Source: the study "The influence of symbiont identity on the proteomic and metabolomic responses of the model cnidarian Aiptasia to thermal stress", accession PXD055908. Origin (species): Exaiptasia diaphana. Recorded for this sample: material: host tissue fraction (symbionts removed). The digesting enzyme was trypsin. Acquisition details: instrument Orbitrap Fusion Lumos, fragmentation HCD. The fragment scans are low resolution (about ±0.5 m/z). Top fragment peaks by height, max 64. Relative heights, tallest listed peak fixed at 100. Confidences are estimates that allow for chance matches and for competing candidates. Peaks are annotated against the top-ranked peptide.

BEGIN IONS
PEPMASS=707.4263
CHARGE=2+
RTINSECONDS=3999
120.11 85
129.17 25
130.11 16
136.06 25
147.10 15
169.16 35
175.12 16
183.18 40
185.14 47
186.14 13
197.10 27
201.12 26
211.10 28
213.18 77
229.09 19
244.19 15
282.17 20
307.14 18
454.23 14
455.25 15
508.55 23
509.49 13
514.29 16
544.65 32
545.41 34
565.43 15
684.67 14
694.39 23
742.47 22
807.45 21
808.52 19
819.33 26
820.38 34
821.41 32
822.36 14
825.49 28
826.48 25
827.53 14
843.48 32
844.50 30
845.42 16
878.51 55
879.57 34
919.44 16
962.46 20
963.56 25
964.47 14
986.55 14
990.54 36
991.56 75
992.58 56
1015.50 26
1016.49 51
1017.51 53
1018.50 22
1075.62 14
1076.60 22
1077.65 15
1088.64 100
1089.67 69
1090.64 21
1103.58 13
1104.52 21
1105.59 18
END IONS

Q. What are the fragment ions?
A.
ion	m/z
immonium Y	136.06
y1	175.12
a2	185.14
b2	213.18
a5	508.55
y4	565.43
y5	694.39
y6	807.45
y7	878.51
y7 iso1	879.57
y8	991.56
y8 iso1	992.58
y9	1088.64
y9 iso1	1089.67

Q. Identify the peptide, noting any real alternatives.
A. VLLPLALEYNLR (99%)

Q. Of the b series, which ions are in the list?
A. b2.